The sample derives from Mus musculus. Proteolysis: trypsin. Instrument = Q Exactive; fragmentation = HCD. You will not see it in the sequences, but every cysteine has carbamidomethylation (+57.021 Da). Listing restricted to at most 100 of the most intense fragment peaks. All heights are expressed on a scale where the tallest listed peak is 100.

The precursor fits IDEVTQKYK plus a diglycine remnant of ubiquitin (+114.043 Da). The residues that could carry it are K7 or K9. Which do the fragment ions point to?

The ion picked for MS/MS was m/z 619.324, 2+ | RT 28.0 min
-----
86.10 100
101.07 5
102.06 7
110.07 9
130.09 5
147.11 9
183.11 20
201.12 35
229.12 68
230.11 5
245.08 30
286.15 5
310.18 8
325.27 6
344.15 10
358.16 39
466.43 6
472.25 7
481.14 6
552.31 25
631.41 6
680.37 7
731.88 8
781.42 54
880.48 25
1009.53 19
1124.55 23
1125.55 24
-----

The site is K7, that is, IDEVTQK(+114.04)YK. Putting the modification on K7 matches y1 at 147.11 and y2 at 310.18; putting it on K9 does not.

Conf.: 0.99
Ions assigned:
86.10	immonium L/I
101.07	immonium Q
102.06	immonium E
130.09	y1-NH3
147.11	y1
201.12	a2
229.12	b2
230.11	internal TQ
245.08	internal DE
310.18	y2
344.15	internal DEV
358.16	b3
472.25	internal TQK(+114.04)
552.31	y3
680.37	y4
781.42	y5
880.48	y6
1009.53	y7
1124.55	y8
1125.55	y8+i